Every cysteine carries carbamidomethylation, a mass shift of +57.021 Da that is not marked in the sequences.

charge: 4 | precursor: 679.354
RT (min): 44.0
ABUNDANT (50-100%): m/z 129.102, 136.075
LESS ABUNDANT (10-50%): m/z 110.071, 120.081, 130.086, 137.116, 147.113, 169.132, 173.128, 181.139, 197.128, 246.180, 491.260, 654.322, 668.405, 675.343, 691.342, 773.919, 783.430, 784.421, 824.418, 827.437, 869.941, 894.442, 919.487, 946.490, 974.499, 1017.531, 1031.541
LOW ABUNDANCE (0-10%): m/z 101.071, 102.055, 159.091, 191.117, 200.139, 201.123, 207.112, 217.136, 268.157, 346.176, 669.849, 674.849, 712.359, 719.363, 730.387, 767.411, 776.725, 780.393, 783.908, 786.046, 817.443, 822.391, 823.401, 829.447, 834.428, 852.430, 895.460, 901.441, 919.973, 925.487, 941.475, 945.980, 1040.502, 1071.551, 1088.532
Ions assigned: 147.113 -> y1 | 246.180 -> y2 | 668.405 -> y6 | 783.430 -> y7 | 946.490 -> y8 | 1017.531 -> y9 | 773.919 -> y13^2+ | 895.460 -> y15^2+ | 945.980 -> y16^2+ | 974.499 -> y17^2+ | 200.139 -> b2 | 491.260 -> b5 | 654.322 -> b6 | 767.411 -> b7 | 824.418 -> b8 | 925.487 -> b9 | 1040.502 -> b10 | 786.046 -> b21^3+ | 129.102 -> y1-H2O | 130.086 -> y1-NH3 | 829.447 -> y14-NH3^2+ | 674.849 -> prec-H2O^4+ | 101.071 -> imm Q | 110.071 -> imm H | 120.081 -> imm F | 136.075 -> imm Y | 159.091 -> imm W
ID: KAFSGYLGTDQSKWKAYDATHLVK
How sure: near certain
Mods: none
Molecular formula: C125H188N32O36
Matched intensity: 57%
From protein: S-formylglutathione hydrolase (ESD, P10768)
Position in protein: 186-209
Taxon: Homo sapiens
Neutral mass: 2713.387 Da

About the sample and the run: Sample from Homo sapiens. The digestion used trypsin. Tandem mass spectra were obtained by HCD.